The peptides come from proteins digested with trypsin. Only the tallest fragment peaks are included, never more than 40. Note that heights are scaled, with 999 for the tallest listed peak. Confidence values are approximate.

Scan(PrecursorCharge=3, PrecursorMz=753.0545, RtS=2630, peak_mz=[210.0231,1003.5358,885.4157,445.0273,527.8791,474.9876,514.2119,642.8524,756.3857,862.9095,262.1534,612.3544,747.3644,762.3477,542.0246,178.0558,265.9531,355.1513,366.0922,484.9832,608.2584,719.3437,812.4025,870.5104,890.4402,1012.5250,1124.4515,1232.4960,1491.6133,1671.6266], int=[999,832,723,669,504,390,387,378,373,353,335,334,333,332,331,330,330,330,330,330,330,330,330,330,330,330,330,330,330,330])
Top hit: ERDLEIEQQLLKQNEESR
Assignment confidence: 0.90
Mods: none
Calculated monoisotopic mass: 2256.1346 Da
Error: +3.1 ppm
Bonds covered: 6 of 17
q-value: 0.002
Precursor neutral mass: 2256.142 Da
Matched peaks:
mz,ion
262.1534,y2+
747.3644,precursor-NH3+++
756.3857,b6+
762.3477,y6+
885.4157,b7+
890.4402,y7+
1003.5358,y8+